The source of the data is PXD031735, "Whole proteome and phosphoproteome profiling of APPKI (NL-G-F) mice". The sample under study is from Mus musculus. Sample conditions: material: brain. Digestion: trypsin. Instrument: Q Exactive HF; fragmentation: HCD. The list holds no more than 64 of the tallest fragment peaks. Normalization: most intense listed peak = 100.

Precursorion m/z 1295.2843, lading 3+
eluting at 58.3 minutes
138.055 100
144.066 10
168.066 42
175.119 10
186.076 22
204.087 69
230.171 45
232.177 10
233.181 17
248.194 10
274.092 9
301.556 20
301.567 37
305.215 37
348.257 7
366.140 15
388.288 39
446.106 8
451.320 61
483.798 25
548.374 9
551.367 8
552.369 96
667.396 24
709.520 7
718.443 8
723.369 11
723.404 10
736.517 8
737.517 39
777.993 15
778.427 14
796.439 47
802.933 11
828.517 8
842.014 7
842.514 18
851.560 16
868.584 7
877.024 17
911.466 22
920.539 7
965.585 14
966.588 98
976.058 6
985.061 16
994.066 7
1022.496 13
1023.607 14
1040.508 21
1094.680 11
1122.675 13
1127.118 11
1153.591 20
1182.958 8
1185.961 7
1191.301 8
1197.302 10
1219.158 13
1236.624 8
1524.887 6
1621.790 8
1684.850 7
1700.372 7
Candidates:
- [+304.2071]-K[+304.2071]NDGVK[+304.2071]ES[+79.9663]SESTNT[+79.9663]T[+79.9663]IEDEDTK[+304.2071]	0.25
- [+304.2071]-K[+304.2071]NDGVK[+304.2071]ES[+79.9663]SES[+79.9663]TNTT[+79.9663]IEDEDTK[+304.2071]	0.25
- [+304.2071]-K[+304.2071]NDGVK[+304.2071]ES[+79.9663]SEST[+79.9663]NTT[+79.9663]IEDEDTK[+304.2071]	0.20
- [+304.2071]-K[+304.2071]NDGVK[+304.2071]ES[+79.9663]SES[+79.9663]TNT[+79.9663]TIEDEDTK[+304.2071]	0.05
- something unlisted	0.25
Positional isomers that this scan does not fully resolve.
Observed mass: 3882.831 Da
Fragment ions, taking the likeliest candidate:
138.055 100 <unassigned>
144.066 10 <unassigned>
168.066 42 <unassigned>
175.119 10 <unassigned>
186.076 22 <unassigned>
204.087 69 <unassigned>
230.171 45 <unassigned>
232.177 10 <unassigned>
233.181 17 <unassigned>
248.194 10 <unassigned>
274.092 9 <unassigned>
301.556 20 <unassigned>
301.567 37 <unassigned>
305.215 37 <cleaved tag>
348.257 7 <unassigned>
366.140 15 <unassigned>
388.288 39 <unassigned>
446.106 8 <unassigned>
451.320 61 <y1>
483.798 25 <b3 2+>
548.374 9 <unassigned>
551.367 8 <unassigned>
552.369 96 <y2>
667.396 24 <y3>
709.520 7 <a1>
718.443 8 <internal-GVK[+304.2071]E>
723.369 11 <unassigned>
723.404 10 <unassigned>
736.517 8 <unassigned>
737.517 39 <b1>
777.993 15 <b6 2+>
778.427 14 <y4-H2O>
796.439 47 <y4>
802.933 11 <unassigned>
828.517 8 <unassigned>
842.014 7 <unassigned>
842.514 18 <b7 2+>
851.560 16 <b2>
868.584 7 <unassigned>
877.024 17 <b8-H3PO4 2+>
911.466 22 <y5>
920.539 7 <b9-H3PO4 2+>
965.585 14 <unassigned>
966.588 98 <b3>
976.058 6 <unassigned>
985.061 16 <b10-H3PO4 2+>
994.066 7 <unassigned>
1022.496 13 <y6-H2O>
1023.607 14 <b4>
1040.508 21 <y6>
1094.680 11 <a5>
1122.675 13 <b5>
1127.118 11 <unassigned>
1153.591 20 <y7>
1182.958 8 <unassigned>
1185.961 7 <unassigned>
1191.301 8 <unassigned>
1197.302 10 <unassigned>
1219.158 13 <unassigned>
1236.624 8 <y8-H3PO4>
1524.887 6 <unassigned>
1621.790 8 <unassigned>
1684.850 7 <unassigned>
1700.372 7 <unassigned>